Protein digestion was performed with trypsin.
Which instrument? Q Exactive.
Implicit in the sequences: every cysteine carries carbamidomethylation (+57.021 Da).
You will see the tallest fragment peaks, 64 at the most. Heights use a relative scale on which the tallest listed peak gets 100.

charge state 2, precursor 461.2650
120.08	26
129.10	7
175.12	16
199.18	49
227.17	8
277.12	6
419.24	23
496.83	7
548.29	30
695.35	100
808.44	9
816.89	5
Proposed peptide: LLFEMLR
How sure: very high
Calculated mass: 920.5154 Da; Precursor error: +0.1 ppm; Share of listed intensity explained: 93%; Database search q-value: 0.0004; Precursor neutral mass: 920.515 Da; Residues the ladder does not order: M5-L6
Explained peaks: y1 (175.12), y3 (419.24), y4 (548.29), y5 (695.35), y6 (808.44), b2 (227.17), a2 (199.18), internal-FE (277.12), immonium F (120.08)